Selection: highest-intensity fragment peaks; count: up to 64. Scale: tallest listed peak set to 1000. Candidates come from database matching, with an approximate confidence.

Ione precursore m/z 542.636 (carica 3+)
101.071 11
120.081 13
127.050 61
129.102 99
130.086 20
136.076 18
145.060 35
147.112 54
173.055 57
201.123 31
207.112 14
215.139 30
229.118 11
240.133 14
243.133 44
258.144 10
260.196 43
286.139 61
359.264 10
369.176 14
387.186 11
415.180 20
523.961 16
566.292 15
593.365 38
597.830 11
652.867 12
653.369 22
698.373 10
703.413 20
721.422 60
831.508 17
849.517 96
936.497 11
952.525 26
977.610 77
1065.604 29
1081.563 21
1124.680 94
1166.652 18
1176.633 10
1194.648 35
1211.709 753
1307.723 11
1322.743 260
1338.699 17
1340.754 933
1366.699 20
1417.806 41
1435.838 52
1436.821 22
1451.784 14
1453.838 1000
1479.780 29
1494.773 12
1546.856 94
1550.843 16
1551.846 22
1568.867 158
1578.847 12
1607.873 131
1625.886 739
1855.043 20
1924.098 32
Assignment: GDLESFKKQSFVLK
Match probability: 99%
PTMs: none
Matched intensity: 88%
Backbone bonds with an ion: 12 of 13
Order not shown by the fragments: S10-F11
Peak identities:
101.071 11 Q immonium
120.081 13 F immonium
127.050 61 unassigned
129.102 99 y1-H2O
130.086 20 y1-NH3
136.076 18 unassigned
145.060 35 a2
147.112 54 y1
173.055 57 b2
201.123 31 DL-CO internal
207.112 14 unassigned
215.139 30 LE-CO internal
229.118 11 DL internal
240.133 14 unassigned
243.133 44 LE internal
258.144 10 a3
260.196 43 y2
286.139 61 b3
359.264 10 y3
369.176 14 unassigned
387.186 11 a4
415.180 20 b4
523.961 16 unassigned
566.292 15 unassigned
593.365 38 y5
597.830 11 unassigned
652.867 12 unassigned
653.369 22 unassigned
698.373 10 unassigned
703.413 20 y6-H2O
721.422 60 y6
831.508 17 y7-H2O
849.517 96 y7
936.497 11 unassigned
952.525 26 unassigned
977.610 77 y8
1065.604 29 unassigned
1081.563 21 unassigned
1124.680 94 y9
1166.652 18 unassigned
1176.633 10 unassigned
1194.648 35 unassigned
1211.709 753 y10
1307.723 11 unassigned
1322.743 260 y11-H2O
1338.699 17 a12
1340.754 933 y11
1366.699 20 b12
1417.806 41 unassigned
1435.838 52 y12-H2O
1436.821 22 y12-NH3
1451.784 14 a13
1453.838 1000 y12
1479.780 29 b13
1494.773 12 unassigned
1546.856 94 unassigned
1550.843 16 y13-H2O
1551.846 22 y13-NH3
1568.867 158 y13
1578.847 12 unassigned
1607.873 131 unassigned
1625.886 739 p
1855.043 20 unassigned
1924.098 32 unassigned

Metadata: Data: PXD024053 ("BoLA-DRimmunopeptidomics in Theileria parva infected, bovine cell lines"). Organism: Bos taurus. Data were acquired on peptides that had not been treated with a protease.